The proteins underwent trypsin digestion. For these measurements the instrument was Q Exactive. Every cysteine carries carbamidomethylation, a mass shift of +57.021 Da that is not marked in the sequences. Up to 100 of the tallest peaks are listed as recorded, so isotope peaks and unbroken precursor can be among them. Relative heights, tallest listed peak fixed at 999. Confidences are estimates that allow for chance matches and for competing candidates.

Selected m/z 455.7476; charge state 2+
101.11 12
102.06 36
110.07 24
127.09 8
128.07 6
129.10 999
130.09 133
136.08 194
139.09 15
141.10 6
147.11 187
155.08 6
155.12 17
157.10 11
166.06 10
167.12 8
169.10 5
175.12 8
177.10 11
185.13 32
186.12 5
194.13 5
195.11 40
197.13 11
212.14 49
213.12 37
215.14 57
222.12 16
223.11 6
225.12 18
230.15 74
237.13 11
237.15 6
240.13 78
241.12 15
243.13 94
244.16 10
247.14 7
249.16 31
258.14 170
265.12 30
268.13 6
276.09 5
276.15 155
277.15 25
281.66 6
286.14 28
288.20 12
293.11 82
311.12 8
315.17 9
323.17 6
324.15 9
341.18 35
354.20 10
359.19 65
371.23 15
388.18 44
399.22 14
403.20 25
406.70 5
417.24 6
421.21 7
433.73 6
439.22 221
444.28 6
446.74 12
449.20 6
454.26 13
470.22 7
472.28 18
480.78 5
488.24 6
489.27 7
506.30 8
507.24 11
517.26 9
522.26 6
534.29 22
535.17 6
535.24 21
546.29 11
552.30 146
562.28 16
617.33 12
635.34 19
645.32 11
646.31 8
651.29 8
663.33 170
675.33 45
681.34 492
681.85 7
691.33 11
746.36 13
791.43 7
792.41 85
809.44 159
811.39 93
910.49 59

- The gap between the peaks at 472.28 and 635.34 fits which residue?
  The gap equals 163.06 and corresponds to tyrosine (Y), which has a residue mass of 163.06.

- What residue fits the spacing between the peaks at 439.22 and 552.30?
  Observed 113.08, residue mass 113.08, matched to leucine or isoleucine (L/I).

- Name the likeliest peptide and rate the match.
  {"TKELYEK": "99%"}

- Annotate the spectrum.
  imm. K (101.11); imm. E (102.06); y1-H2O (129.10); y1-NH3 (130.09); imm. Y (136.08); y1 (147.11); b2-H2O (212.14); b2-NH3 (213.12); int EL-CO (215.14); int EL-H2O (225.12); b2 (230.15); int EL (243.13); int LY-CO (249.16); y2-H2O (258.14); int YE-CO (265.12); y2 (276.15); int LY (277.15); int YE (293.11); b3 (359.19); int KEL (371.23); y3-H2O (421.21); y3 (439.22); a4 (444.28); parent-H2O²⁺ (446.74); b4 (472.28); y4-H2O (534.29); int ELYE (535.24); y4 (552.30); b5-H2O (617.33); b5 (635.34); y5-H2O (663.33); y5 (681.34); b6-H2O (746.36); y6-H2O (791.43); y6-NH3 (792.41); y6 (809.44); parent (910.49)

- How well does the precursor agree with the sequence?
  The calculated m/z is 455.7477, so the error is -0.1 ppm.

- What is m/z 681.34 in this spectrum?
  Ion y5 is the peak at m/z 681.34: the last 5 residues (ELYEK), charge 1+.

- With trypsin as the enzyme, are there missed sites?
  Total missed: 1 (after K2).